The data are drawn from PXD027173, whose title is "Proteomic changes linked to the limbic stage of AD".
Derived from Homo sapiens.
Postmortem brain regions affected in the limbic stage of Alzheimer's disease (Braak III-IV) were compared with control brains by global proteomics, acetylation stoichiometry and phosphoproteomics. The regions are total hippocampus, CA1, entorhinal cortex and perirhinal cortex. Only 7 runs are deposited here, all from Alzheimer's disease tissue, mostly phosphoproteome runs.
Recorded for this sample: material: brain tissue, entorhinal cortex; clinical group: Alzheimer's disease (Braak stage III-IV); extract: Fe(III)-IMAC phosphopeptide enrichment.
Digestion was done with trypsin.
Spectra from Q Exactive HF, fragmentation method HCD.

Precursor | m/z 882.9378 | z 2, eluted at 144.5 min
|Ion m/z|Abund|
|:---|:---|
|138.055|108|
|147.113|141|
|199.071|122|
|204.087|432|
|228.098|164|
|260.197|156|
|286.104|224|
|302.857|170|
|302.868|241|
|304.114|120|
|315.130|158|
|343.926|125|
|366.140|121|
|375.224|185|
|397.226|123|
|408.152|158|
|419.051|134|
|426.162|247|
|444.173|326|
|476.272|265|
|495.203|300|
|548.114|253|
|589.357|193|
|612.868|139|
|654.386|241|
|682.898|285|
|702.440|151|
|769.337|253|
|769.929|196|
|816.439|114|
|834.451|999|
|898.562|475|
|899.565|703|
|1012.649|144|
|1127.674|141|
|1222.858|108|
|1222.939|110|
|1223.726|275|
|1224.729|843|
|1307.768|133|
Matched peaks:
y8: 898.562
b5-H3PO4: 444.173
y11: 1223.726
y4: 476.272
b8-H3PO4: 769.337
b3-H2O: 286.104
y5: 589.357
y3: 375.224
y2: 260.197
y6: 702.440
y1: 147.113
b2-H2O: 199.071
b3: 304.114
Candidates, best first:
1. (ac)-SSSGT(ph)PDLPVLLTDLK (medium)
2. (ac)-S(ph)SSGTPDLPVLLTDLK (very low)
3. (ac)-SS(ph)SGTPDLPVLLTDLK (very low)
Too few site-determining ions to place the modification firmly.